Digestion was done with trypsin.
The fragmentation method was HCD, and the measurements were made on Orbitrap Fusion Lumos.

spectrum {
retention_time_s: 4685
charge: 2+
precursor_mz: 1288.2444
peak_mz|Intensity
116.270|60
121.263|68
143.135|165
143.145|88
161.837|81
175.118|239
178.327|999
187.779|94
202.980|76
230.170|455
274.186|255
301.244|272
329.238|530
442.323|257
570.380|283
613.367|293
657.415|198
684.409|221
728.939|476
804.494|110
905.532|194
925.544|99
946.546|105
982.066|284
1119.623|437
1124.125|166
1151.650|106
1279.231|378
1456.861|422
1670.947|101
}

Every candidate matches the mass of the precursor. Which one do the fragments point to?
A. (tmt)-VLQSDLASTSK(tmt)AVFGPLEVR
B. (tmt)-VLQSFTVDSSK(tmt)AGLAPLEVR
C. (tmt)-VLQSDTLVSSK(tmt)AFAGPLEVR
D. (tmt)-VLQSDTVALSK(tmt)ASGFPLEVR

B - (tmt)-VLQSFTVDSSK(tmt)AGLAPLEVR. Ion matches (b and y): 10 for A, 19 for B, 10 for C and 10 for D.

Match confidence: secure, 99%
Assignments: 175.118 = y1; 230.170 = intact tag; 274.186 = y2; 301.244 = a1; 329.238 = b1; 442.323 = b2; 570.380 = b3; 613.367 = y5; 657.415 = b4; 684.409 = y6; 728.939 = y12^2+; 804.494 = b5; 905.532 = b6; 925.544 = y9; 946.546 = b14^2+; 982.066 = b15^2+; 1119.623 = b8; 1124.125 = y19^2+; 1151.650 = b18^2+; 1279.231 = parent-H2O^2+; 1456.861 = y12; 1670.947 = y14